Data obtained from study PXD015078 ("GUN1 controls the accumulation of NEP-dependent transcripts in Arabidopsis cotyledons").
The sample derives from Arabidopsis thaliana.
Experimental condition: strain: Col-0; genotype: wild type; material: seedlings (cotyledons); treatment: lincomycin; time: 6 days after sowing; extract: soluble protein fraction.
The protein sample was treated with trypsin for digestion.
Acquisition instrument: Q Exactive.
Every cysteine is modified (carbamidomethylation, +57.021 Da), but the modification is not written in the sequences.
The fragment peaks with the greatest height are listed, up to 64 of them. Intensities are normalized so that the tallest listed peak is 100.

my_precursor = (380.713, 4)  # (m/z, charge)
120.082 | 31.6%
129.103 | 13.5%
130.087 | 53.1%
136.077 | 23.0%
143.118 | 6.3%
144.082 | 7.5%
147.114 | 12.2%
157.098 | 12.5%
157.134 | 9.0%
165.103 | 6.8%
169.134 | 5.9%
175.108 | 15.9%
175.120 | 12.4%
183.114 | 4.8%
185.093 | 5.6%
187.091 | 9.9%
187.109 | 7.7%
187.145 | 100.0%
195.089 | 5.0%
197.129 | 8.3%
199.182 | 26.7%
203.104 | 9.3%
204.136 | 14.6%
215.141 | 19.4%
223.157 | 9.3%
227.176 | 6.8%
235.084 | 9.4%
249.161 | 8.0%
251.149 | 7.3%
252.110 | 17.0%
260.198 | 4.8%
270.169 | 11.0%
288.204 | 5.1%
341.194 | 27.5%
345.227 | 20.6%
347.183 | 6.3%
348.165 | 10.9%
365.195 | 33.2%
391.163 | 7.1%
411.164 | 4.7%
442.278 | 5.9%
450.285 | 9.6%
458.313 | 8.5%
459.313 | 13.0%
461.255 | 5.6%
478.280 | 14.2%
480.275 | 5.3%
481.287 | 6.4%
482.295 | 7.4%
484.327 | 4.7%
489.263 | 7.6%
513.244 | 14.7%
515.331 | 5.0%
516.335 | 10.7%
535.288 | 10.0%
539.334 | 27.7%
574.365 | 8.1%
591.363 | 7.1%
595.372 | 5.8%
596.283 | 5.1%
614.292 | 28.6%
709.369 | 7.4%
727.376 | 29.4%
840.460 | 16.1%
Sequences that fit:
  TTLLNHILTGDHGK: very high, 99%
PTMs: none
Formula: C66H110N20O21
Matched intensity: 37%
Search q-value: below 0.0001
Observed mass: 1518.823 Da
Residues whose order the peaks leave open: L3-N5, G10-D11
What each peak is:
120.082 | 31.6% "?"
129.103 | 13.5% "y1-H2O"
130.087 | 53.1% "y1-NH3"
136.077 | 23.0% "?"
143.118 | 6.3% "?"
144.082 | 7.5% "?"
147.114 | 12.2% "y1"
157.098 | 12.5% "?"
157.134 | 9.0% "?"
165.103 | 6.8% "?"
169.134 | 5.9% "?"
175.108 | 15.9% "a2"
175.120 | 12.4% "?"
183.114 | 4.8% "?"
185.093 | 5.6% "b2-H2O"
187.091 | 9.9% "?"
187.109 | 7.7% "y2-NH3"
187.145 | 100.0% "?"
195.089 | 5.0% "?"
197.129 | 8.3% "?"
199.182 | 26.7% "?"
203.104 | 9.3% "b2"
204.136 | 14.6% "y2"
215.141 | 19.4% "?"
223.157 | 9.3% "?"
227.176 | 6.8% "?"
235.084 | 9.4% "?"
249.161 | 8.0% "?"
251.149 | 7.3% "?"
252.110 | 17.0% "?"
260.198 | 4.8% "?"
270.169 | 11.0% "?"
288.204 | 5.1% "?"
341.194 | 27.5% "y3"
345.227 | 20.6% "?"
347.183 | 6.3% "?"
348.165 | 10.9% "?"
365.195 | 33.2% "internal LNH"
391.163 | 7.1% "?"
411.164 | 4.7% "internal TGDH"
442.278 | 5.9% "?"
450.285 | 9.6% "?"
458.313 | 8.5% "?"
459.313 | 13.0% "?"
461.255 | 5.6% "?"
478.280 | 14.2% "internal LLNH"
480.275 | 5.3% "?"
481.287 | 6.4% "?"
482.295 | 7.4% "?"
484.327 | 4.7% "?"
489.263 | 7.6% "y9(2+)"
513.244 | 14.7% "y5"
515.331 | 5.0% "?"
516.335 | 10.7% "?"
535.288 | 10.0% "?"
539.334 | 27.7% "?"
574.365 | 8.1% "?"
591.363 | 7.1% "?"
595.372 | 5.8% "?"
596.283 | 5.1% "y6-H2O"
614.292 | 28.6% "y6"
709.369 | 7.4% "y7-H2O"
727.376 | 29.4% "y7"
840.460 | 16.1% "y8"